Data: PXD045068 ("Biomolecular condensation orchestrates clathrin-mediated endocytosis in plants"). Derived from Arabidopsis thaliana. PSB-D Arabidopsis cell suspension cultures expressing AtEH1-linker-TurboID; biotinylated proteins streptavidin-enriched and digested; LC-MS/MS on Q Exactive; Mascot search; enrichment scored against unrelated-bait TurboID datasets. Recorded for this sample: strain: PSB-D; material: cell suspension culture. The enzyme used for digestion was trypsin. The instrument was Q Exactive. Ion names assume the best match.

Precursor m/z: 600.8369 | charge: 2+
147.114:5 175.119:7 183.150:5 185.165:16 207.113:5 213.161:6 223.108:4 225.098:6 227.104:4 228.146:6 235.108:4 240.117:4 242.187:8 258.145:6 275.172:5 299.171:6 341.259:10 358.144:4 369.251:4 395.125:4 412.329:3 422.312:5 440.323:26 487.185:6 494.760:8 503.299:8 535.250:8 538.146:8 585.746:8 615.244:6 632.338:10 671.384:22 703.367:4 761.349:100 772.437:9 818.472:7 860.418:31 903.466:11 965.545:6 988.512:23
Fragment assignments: 147.114 is y1, 275.172 is y2, 535.250 is y4, 761.349 is y6, 860.418 is y7, 988.512 is y8, 494.760 is y8 2+, 213.161 is b2, 341.259 is b3, 440.323 is b4, 258.145 is y2-NH3, 422.312 is b4-H2O, 185.165 is a2, 412.329 is a4, 227.104 is int PE, 242.187 is int LK, 358.144 is int PEM, 487.185 is int PEME, 615.244 is int PEMEQ
Top hit: VLKVPEMEQK (0.99)
Modified residues: none; Share of listed intensity explained: 66%; Backbone bonds with an ion: 6 of 9; Neutral mass: 1199.659 Da; Order taken from the database: V1-L2, P5-E6, M7-E8